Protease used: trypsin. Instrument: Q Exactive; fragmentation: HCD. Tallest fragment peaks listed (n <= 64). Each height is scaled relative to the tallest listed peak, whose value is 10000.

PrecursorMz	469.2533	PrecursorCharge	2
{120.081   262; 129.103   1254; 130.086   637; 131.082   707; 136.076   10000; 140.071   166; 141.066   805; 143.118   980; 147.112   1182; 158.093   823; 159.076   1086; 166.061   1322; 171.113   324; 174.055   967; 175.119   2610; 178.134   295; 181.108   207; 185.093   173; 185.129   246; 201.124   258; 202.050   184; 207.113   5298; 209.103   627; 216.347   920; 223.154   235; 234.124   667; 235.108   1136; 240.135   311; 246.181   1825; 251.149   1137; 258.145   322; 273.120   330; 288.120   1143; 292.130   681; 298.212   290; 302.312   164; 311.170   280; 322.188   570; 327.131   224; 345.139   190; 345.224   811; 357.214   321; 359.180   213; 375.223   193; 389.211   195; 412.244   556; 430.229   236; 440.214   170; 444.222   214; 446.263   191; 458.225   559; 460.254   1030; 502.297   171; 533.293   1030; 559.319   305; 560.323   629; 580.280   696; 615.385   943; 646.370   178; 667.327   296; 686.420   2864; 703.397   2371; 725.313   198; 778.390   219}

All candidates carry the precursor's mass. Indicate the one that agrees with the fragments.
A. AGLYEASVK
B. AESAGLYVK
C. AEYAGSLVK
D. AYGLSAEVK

D. The b and y ion matches total 3 for A, 3 for B, 2 for C and 9 for D.

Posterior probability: 99%
Fragment annotation:
- 147.112: y1
- 246.181: y2
- 375.223: y3
- 446.263: y4
- 533.293: y5
- 646.370: y6
- 703.397: y7
- 235.108: b2
- 292.130: b3
- 129.103: y1-18
- 130.086: y1-17
- 357.214: y3-18
- 258.145: y5-18^2
- 207.113: a2
- 460.254: prec-18^2
- 131.082: SA-28 internal
- 141.066: SA-18 internal
- 143.118: GL-28 internal
- 159.076: SA internal
- 171.113: GL internal
- 201.124: LS internal
- 288.120: SAE internal
- 136.076: immonium Y